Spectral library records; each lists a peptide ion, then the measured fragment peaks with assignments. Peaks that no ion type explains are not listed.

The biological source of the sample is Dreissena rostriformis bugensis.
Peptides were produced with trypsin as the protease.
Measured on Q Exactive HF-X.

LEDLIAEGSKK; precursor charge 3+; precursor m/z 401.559
1. m/z 129.102 intensité 100 (y1-H2O)
2. m/z 619.341 intensité 57 (y6)
3. m/z 358.161 intensité 49 (b3)
4. m/z 147.113 intensité 36 (y1)
5. m/z 215.139 intensité 31 (a2)
6. m/z 419.261 intensité 29 (y4)
7. m/z 732.422 intensité 26 (y7)
8. m/z 130.087 intensité 22 (y1-NH3)
9. m/z 548.305 intensité 20 (y5)
10. m/z 102.055 intensité 18 (Imm-E)
11. m/z 243.134 intensité 16 (b2)
Est. probability: 99%

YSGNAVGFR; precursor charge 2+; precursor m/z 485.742
1. m/z 136.076 intensité 100 (Imm-Y)
2. m/z 807.411 intensité 44 (y8)
3. m/z 720.378 intensité 44 (y7)
4. m/z 223.108 intensité 27 (a2)
5. m/z 175.120 intensité 23 (y1)
6. m/z 379.209 intensité 20 (y3)
7. m/z 120.081 intensité 17 (Imm-F)
8. m/z 478.277 intensité 15 (y4)
9. m/z 549.316 intensité 13 (y5)
10. m/z 251.103 intensité 8 (b2)
11. m/z 663.355 intensité 7 (y6)
12. m/z 790.388 intensité 5 (y8-NH3)
13. m/z 330.140 intensité 5 (SGNA internal)
14. m/z 703.357 intensité 5 (y7-NH3)
15. m/z 233.092 intensité 5 (b2-H2O)
16. m/z 362.183 intensité 5 (y3-NH3)
17. m/z 243.109 intensité 4 (GNA internal)
18. m/z 158.092 intensité 4 (y1-NH3)
Est. probability: 99%

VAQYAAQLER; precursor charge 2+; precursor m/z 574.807
1. m/z 850.441 intensité 100 (y7)
2. m/z 687.378 intensité 93 (y6)
3. m/z 175.120 intensité 58 (y1)
4. m/z 616.341 intensité 55 (y5)
5. m/z 101.071 intensité 50 (Imm-Q)
6. m/z 171.113 intensité 46 (b2)
7. m/z 480.749 intensité 43 (y8-H2O++)
8. m/z 143.118 intensité 42 (a2)
9. m/z 136.076 intensité 30 (Imm-Y)
10. m/z 299.171 intensité 28 (b3)
11. m/z 978.505 intensité 28 (y8)
12. m/z 200.104 intensité 23 (AQ internal)
13. m/z 545.303 intensité 21 (y4)
14. m/z 961.472 intensité 18 (y8-NH3)
15. m/z 417.246 intensité 17 (y3)
16. m/z 1049.532 intensité 15 (y9)
17. m/z 102.055 intensité 14 (Imm-E)
18. m/z 304.163 intensité 14 (y2)
Est. probability: 99%

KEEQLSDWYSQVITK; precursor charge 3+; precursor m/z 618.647
1. m/z 201.123 intensité 100 (LS internal)
2. m/z 136.076 intensité 93 (Imm-Y)
3. m/z 159.092 intensité 84 (Imm-W)
4. m/z 675.402 intensité 70 (y6)
5. m/z 129.102 intensité 59 (y1-H2O)
6. m/z 830.390 intensité 45 (b7)
7. m/z 838.467 intensité 39 (y7)
8. m/z 147.113 intensité 37 (y1)
9. m/z 248.160 intensité 31 (y2)
10. m/z 315.167 intensité 29 (SQV internal)
11. m/z 361.244 intensité 23 (y3)
12. m/z 1016.470 intensité 20 (b8)
13. m/z 216.098 intensité 20 (SQ internal)
14. m/z 628.331 intensité 17 (b5)
15. m/z 130.086 intensité 16 (y1-NH3)
16. m/z 715.368 intensité 15 (b6)
17. m/z 101.071 intensité 14 (Imm-Q)
18. m/z 460.313 intensité 12 (y4)
Est. probability: 99%

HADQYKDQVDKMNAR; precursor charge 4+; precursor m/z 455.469
1. m/z 110.072 intensité 100 (Imm-H)
2. m/z 491.240 intensité 70 (y4)
3. m/z 136.076 intensité 64 (Imm-Y)
4. m/z 175.119 intensité 52 (y1)
5. m/z 360.199 intensité 48 (y3)
6. m/z 209.104 intensité 36 (b2)
7. m/z 734.361 intensité 35 (y6)
8. m/z 619.332 intensité 33 (y5)
9. m/z 244.093 intensité 29 (DQ internal)
10. m/z 452.190 intensité 29 (b4)
11. m/z 306.119 intensité 26 (b3-H2O)
12. m/z 324.129 intensité 25 (b3)
13. m/z 429.690 intensité 22 (b7++)
14. m/z 615.249 intensité 21 (b5)
15. m/z 310.170 intensité 20 (y5++)
16. m/z 104.053 intensité 17 (Imm-M)
17. m/z 529.757 intensité 15 (y9-H2O++)
18. m/z 181.109 intensité 14 (a2)
19. m/z 246.155 intensité 14 (y2)
20. m/z 833.429 intensité 14 (y7)
21. m/z 101.071 intensité 14 (Imm-Q)
22. m/z 587.254 intensité 14 (a5)
23. m/z 158.093 intensité 14 (y1-NH3)
Est. probability: 99%

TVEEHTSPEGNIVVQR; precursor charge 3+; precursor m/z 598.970
1. m/z 501.315 intensité 100 (y4)
2. m/z 173.129 intensité 92 (a2)
3. m/z 402.246 intensité 60 (y3)
4. m/z 175.121 intensité 34 (y1)
5. m/z 201.124 intensité 30 (b2)
6. m/z 110.072 intensité 27 (Imm-H)
7. m/z 728.433 intensité 27 (y6)
8. m/z 614.397 intensité 23 (y5)
9. m/z 1181.507 intensité 19 (b11)
10. m/z 994.529 intensité 18 (y9-NH3)
11. m/z 784.345 intensité 17 (b7)
12. m/z 1011.568 intensité 17 (y9)
13. m/z 766.335 intensité 16 (b7-H2O)
14. m/z 785.473 intensité 16 (y7)
15. m/z 185.092 intensité 14 (SP internal)
16. m/z 303.178 intensité 13 (y2)
17. m/z 228.134 intensité 12 (NI internal)
18. m/z 697.318 intensité 11 (b6)
19. m/z 101.071 intensité 11 (Imm-Q)
Est. probability: 99%